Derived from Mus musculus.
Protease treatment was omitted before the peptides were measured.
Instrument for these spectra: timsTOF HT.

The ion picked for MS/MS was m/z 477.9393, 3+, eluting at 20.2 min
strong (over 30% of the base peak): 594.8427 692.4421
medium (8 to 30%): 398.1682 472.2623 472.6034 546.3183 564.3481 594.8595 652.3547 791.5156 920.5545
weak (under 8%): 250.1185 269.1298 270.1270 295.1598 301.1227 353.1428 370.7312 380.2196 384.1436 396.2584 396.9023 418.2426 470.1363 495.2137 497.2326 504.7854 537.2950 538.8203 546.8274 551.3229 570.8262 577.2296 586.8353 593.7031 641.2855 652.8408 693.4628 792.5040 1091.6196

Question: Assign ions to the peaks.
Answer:
y2 +LY 295.16
y4 +LR 564.35
y5 +K 692.44
y6 +V 791.52
y6(2+) 396.26
y7 +E 920.55
y9 +GN 1091.62
y9(2+) 546.32
y10(2+) +P 594.84
y11(2+) +D 652.35
b6 641.29
b5-NH3 495.21
p-NH3(3+) 472.26
int PGNE 398.17
int PGNEV 497.23

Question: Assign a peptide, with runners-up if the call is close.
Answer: KDPGNEVKLRLY 99%